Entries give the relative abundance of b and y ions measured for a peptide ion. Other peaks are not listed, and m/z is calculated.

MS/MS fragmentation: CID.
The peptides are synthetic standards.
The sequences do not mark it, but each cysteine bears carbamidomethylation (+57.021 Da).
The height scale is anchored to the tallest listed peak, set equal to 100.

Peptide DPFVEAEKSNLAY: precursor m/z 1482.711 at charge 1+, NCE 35
459.224 1 "b4"
588.266 5 "b5"
659.304 12 "b6"
695.372 9 "y6"
788.346 30 "b7"
824.415 5 "y7"
895.452 7 "y8"
916.441 6 "b8"
1003.473 12 "b9"
1024.495 5 "y9"
1117.516 10 "b10"
1123.563 5 "y10"
1230.600 46 "b11"
1270.631 9 "y11"
1301.637 46 "b12"
1367.684 100 "y12"

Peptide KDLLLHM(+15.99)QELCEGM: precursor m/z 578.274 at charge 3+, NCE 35
207.080 5 "y2"
336.122 3 "y3"
496.153 5 "y4"
498.271 3 "b8++"
562.792 5 "b9++"
609.237 1 "y5"
619.334 13 "b10++"
699.349 40 "b11++"
720.440 1 "b6"
738.280 1 "y6"
745.346 1 "y12++"
763.871 43 "b12++"
792.381 100 "b13++"
802.859 3 "y13++"

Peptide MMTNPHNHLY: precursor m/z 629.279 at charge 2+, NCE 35
182.081 1 "y1"
263.088 7 "b2"
295.165 6 "y2"
342.167 1 "y5++"
364.136 6 "b3"
390.693 3 "y6++"
413.670 3 "b7++"
432.224 6 "y3"
447.714 3 "y7++"
478.179 7 "b4"
482.200 12 "b8++"
498.238 35 "y8++"
538.742 100 "b9++"
546.267 11 "y4"
563.759 11 "y9++"
575.232 5 "b5"
683.326 6 "y5"
712.291 6 "b6"
780.379 37 "y6"
826.333 3 "b7"
894.422 10 "y7"
963.392 10 "b8"
995.469 19 "y8"
1076.476 3 "b9"
1126.510 1 "y9"

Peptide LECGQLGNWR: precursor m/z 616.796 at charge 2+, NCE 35
243.134 11 "b2"
361.198 17 "y2"
403.165 14 "b3"
460.186 3 "b4"
475.241 12 "y3"
495.732 100 "y8++"
532.263 66 "y4"
560.254 8 "y9++"
588.245 16 "b5"
645.347 41 "y5"
701.329 26 "b6"
758.350 6 "b7"
773.405 9 "y6"
830.427 32 "y7"
872.393 6 "b8"
990.457 56 "y8"
1058.472 5 "b9"

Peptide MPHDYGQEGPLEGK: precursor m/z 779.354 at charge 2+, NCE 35
600.335 3 "y6"
644.250 1 "b5"
665.307 100 "y12++"
713.833 3 "y13++"
729.378 2 "y7"
914.458 3 "y9"
958.372 2 "b8"
1077.521 6 "y10"
1192.548 3 "y11"
1329.607 1 "y12"
1354.573 2 "b12"

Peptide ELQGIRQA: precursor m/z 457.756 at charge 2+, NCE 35
218.114 2 "y2"
243.134 4 "b2"
336.693 14 "y6++"
349.203 1 "b6++"
371.193 6 "b3"
374.215 100 "y3"
413.233 16 "b7++"
428.214 2 "b4"
487.299 4 "y4"
541.298 6 "b5"
544.320 32 "y5"
672.379 10 "y6"
697.399 3 "b6"

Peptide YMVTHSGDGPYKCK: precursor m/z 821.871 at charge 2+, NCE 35
295.111 7 "b2"
307.143 11 "y2"
394.180 2 "b3"
435.238 4 "y3"
446.187 4 "b8++"
495.227 3 "b4"
574.761 5 "y10++"
598.302 3 "y4"
604.756 5 "b11++"
625.285 19 "y11++"
632.286 10 "b5"
674.819 21 "y12++"
695.354 4 "y5"
719.318 12 "b6"
740.340 8 "y13++"
748.818 18 "b13++"
752.376 100 "y6"
776.340 8 "b7"
867.403 3 "y7"
891.367 81 "b8"
924.424 15 "y8"
948.388 3 "b9"
1011.456 30 "y9"
1148.515 16 "y10"
1208.504 10 "b11"
1249.563 11 "y11"
1336.599 17 "b12"
1348.631 4 "y12"

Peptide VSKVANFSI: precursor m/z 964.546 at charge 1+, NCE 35
315.203 4 "b3"
366.202 2 "y3"
414.271 18 "b4"
485.308 15 "b5"
551.282 4 "y5"
599.351 23 "b6"
650.351 9 "y6"
746.420 100 "b7"
778.446 30 "y7"
833.452 56 "b8"
865.478 7 "y8"